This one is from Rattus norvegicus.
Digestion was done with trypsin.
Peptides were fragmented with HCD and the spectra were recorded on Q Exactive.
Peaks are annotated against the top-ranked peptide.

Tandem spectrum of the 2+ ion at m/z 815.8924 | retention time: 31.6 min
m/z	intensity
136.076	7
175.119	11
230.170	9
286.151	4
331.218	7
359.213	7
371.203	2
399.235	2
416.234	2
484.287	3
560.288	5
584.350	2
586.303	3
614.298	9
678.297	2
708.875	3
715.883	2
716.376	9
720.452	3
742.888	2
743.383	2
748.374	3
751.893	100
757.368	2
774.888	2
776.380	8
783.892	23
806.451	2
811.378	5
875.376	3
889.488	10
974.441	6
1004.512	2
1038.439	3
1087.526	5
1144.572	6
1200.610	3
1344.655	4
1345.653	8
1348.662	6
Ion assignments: 175.12 y1 +R | 806.45 y6 | 359.21 b1 +[+229.1629]-E | 416.23 b2 +G | 678.30 b4 +M[+15.9949]D | 286.15 y2-17 | 399.24 y3-17 | 889.49 y7-64 | 1004.51 y8-64 | 614.30 b4-64 | 875.38 b6-64 | 1038.44 b7-64 | 331.22 a1 | 783.89 precursor-64(2+) | 136.08 imm Y | 230.17 whole tag
Peptide candidates:
1. [+229.1629]-EGM[+15.9949]DM[+15.9949]NYIIQR, 99%
Formula: C65[13C]4H112N17[15N]O23S2
Precursor mass error: +0.5 ppm
Backbone bonds with an ion: 5 of 10
Protein: SAP30 binding protein (Sap30bp, F7FPJ9)
Position in protein: 145-155
Taxon: Rattus norvegicus
Measured neutral mass: 1629.770 Da
Residues whose order the peaks leave open: M3-D4, N6-Q10